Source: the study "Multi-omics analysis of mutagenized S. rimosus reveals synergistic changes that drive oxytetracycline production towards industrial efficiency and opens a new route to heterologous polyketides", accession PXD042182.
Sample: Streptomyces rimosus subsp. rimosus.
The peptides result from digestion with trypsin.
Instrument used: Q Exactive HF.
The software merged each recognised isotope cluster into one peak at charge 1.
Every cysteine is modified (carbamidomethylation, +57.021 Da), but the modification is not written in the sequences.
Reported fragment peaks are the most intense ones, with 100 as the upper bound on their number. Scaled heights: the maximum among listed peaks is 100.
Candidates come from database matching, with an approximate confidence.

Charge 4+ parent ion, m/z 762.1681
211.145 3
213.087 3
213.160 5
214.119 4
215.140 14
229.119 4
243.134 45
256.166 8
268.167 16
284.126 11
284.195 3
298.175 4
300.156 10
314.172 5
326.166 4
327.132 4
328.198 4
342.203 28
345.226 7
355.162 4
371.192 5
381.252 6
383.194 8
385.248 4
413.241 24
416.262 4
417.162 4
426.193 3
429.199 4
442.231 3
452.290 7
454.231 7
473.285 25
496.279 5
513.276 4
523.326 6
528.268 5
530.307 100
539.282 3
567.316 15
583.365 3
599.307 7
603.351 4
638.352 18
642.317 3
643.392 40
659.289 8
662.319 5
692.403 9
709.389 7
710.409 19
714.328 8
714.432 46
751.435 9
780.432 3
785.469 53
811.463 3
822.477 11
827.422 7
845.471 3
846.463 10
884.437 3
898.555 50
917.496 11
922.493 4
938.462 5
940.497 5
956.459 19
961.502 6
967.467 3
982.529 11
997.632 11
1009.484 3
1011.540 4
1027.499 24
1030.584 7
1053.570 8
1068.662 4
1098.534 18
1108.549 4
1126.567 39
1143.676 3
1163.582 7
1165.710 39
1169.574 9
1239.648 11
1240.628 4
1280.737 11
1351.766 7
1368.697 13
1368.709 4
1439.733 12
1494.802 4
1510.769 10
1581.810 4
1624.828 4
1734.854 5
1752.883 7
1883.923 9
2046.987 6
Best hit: LEVAPSITEADLEAAALADPAVLAALGGAGIR - very strong, 99%
Elemental formula: C134H225N35O45
Monoisotopic mass: 3044.6394 Da
Intensity explained: 70%
Backbone bonds with an ion: 26 of 31
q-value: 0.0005
Organism: Streptomyces rimosus
Residues the ladder does not order: L1-E2, P5-I7, G30-R32
Peak labels:
internal DP	213.09
internal VL	213.16
internal AAA	214.12
a2	215.14
internal EV	229.12
b2	243.13
internal AAL	256.17
internal VAP	268.17
internal ADP	284.13
internal PSI	298.18
internal EVA	300.16
internal LEA	314.17
y3-NH3	328.20
b3	342.20
y3	345.23
internal ADPA	355.16
internal ALAD	371.19
internal PAVL	381.25
internal DPAV	383.19
a4	385.25
b4	413.24
y4	416.26
internal TEAD	417.16
internal EADL	429.20
internal PAVLA	452.29
y5	473.29
y6-NH3	513.28
internal PAVLAA	523.33
internal PSITE	528.27
y6	530.31
y13(2+)	583.37
internal PSITEA	599.31
y7	643.39
b7-H2O	692.40
b7	710.41
y8	714.43
y9	785.47
b8	811.46
y10	898.56
b9-H2O	922.49
b9	940.50
y11	997.63
b10	1011.54
y12	1068.66
b11-H2O	1108.55
b11	1126.57
y13	1165.71
b12	1239.65
y14	1280.74
y15	1351.77
b13	1368.70
b14	1439.73
b15	1510.77
b16	1581.81